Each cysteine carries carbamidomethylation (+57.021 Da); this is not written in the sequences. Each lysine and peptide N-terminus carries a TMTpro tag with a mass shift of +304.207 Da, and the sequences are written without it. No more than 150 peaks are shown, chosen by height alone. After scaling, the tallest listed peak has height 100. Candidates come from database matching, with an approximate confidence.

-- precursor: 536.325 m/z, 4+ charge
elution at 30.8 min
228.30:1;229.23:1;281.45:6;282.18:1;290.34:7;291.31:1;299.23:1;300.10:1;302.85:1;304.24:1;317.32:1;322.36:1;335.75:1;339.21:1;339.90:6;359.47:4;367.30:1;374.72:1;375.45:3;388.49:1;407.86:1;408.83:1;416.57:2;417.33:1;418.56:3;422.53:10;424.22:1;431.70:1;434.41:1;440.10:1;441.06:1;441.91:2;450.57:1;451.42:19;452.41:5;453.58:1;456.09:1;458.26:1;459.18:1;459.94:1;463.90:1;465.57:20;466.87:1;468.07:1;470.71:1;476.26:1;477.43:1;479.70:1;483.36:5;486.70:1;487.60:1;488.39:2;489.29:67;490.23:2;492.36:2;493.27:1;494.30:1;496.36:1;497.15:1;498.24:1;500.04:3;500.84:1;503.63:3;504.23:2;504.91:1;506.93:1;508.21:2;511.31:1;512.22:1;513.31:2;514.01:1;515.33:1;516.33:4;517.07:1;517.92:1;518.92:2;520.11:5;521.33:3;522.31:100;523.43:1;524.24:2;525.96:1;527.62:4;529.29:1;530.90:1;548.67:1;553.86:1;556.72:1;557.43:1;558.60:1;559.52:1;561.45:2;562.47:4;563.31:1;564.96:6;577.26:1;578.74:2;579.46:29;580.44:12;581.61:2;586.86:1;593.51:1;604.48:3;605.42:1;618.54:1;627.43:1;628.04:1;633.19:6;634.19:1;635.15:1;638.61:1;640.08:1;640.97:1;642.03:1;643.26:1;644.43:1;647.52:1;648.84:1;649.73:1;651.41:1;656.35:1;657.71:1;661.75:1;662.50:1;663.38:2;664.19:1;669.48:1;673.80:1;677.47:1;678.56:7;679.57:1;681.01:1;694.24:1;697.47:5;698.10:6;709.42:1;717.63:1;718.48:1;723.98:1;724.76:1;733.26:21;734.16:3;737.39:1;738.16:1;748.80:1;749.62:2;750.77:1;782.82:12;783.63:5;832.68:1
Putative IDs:
- NGQIDKEAVQK (confidence 99%)
Formula: C75[13C]21H163N19[15N]6O28
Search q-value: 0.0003
Protein: ATP-dependent 6-phosphofructokinase, platelet type (PFKP, Q01813)
Species: Homo sapiens
Neutral mass: 2141.271 Da
Residues whose order the peaks leave open: N1-Q3, I4-K6
Interpreted peaks:
y(1) +K: 451.42
y(2) +Q: 579.46
y(3) +V: 678.56
b(3) +NGQ: 604.48
b(6)^2+ +IDK: 633.19
b(7)^2+ +E: 697.47
b(8)^2+ +A: 733.26
b(9)^2+ +V: 782.82
y(2)-NH3: 562.47
y(1) 13C: 452.41
y(2)-NH3 13C: 563.31
y(2) 13C: 580.44
b(3) 13C: 605.42
y(3) 13C: 679.57

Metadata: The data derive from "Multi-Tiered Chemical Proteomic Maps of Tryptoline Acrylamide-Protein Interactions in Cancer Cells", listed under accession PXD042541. The sample was obtained from Homo sapiens. Sample details: strain: Ramos; material: cells. The proteins were cleaved with trypsin. Spectra were acquired by CID fragmentation. Fragment m/z values are accurate only to about 0.5.